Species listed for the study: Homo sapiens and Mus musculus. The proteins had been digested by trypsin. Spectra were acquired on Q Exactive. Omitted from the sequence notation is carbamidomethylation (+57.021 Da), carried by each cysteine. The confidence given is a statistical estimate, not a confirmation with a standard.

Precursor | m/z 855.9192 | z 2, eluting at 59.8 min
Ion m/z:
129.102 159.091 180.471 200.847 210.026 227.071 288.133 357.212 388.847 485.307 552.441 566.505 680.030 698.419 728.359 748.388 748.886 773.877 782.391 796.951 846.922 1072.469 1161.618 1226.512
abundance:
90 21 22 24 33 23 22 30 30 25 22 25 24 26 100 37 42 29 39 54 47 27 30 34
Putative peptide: KEVKVNKYGDTWDE 0.90
Formula: C76H115N19O26; Precursor error: -1.3 ppm; Share of listed intensity explained: 23%; Cleavages seen: 5 of 13; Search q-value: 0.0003; Precursor neutral mass: 1709.824 Da
Fragment annotation:
W immonium 159.091
b(3) 357.212
b(4) 485.307
b(6) 698.419
b(13)-17^2+ 773.877
b(13)^2+ 782.391
b(10) 1161.618